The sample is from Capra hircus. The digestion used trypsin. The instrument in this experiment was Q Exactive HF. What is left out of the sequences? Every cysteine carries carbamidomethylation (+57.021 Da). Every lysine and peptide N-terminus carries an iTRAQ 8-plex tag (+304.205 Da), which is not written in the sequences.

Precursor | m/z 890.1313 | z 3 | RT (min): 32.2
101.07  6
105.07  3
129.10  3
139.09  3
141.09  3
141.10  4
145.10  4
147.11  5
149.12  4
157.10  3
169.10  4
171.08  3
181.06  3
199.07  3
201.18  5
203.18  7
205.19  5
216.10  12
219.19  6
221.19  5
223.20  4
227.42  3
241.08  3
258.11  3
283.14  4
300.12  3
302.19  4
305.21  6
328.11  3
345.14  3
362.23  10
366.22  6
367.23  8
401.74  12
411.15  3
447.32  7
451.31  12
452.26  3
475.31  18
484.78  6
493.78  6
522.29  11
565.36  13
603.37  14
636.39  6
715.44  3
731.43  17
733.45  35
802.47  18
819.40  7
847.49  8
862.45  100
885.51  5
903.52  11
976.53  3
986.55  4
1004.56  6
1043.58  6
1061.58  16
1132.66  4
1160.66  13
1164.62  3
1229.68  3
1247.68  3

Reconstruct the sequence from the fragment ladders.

For precursor m/z 890.1313 and charge 3+: neutral mass 2667.372 Da.

Series: y; read from: C-terminus; start: water plus a proton (19.018):
y1 451.31: +432.29 = K(+304.21)
y2 565.36: +114.05 = N
y3 636.39: +71.03 = A
y4 733.45: +97.06 = P
y5 847.49: +114.04 = N
y6 976.53: +129.04 = E
y8 1164.62: +188.09 = perhaps S + T (order unknown)
From the final y ion to the whole peptide (MH+): 1503.76 = a stretch of undetermined residues

The b-ion series, read from the N-terminus, with a start of 1.007 (one proton):
b1 362.23: +361.22 = G with the terminal +304.21
b2 475.31: +113.08 = L/I
b3 603.37: +128.06 = Q
b4 731.43: +128.06 = Q
b5 802.47: +71.04 = A
b6 903.52: +101.05 = T
b7 1004.56: +101.04 = T
b8 1061.58: +57.02 = G
b9 1160.66: +99.08 = V
b10 1247.68: +87.02 = S

From b 1247.68, y 1164.62 and the neutral mass: 257.09 = perhaps C(+57.02) + P, or E + Q (order unknown)

From these steps alone: GLQQATTGVS[gap 257.09][gap 188.09]ENPANK. L stands for leucine or isoleucine, which have the same mass.

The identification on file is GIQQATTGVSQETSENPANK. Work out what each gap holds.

257.09: QE, 257.101 by calculation
188.09: TS, 188.080 by calculation
Total: 2667.393 Da calculated, 2667.372 Da from the precursor.

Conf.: 0.99
Assignments:
101.07: Imm-Q
129.10: internal GV-CO
141.10: internal PA-CO
157.10: internal GV
169.10: internal PA
216.10: internal SQ
283.14: internal NPA
305.21: cleaved tag
345.14: internal SQE
362.23: b1
367.23: y4++
447.32: a2
451.31: y1
475.31: b2
565.36: y2
603.37: b3
636.39: y3
715.44: y4-H2O
731.43: b4
733.45: y4
802.47: b5
847.49: y5
885.51: b6-H2O
903.52: b6
976.53: y6
986.55: b7-H2O
1004.56: b7
1043.58: b8-H2O
1061.58: b8
1132.66: a9
1160.66: b9
1164.62: y8
1229.68: b10-H2O
1247.68: b10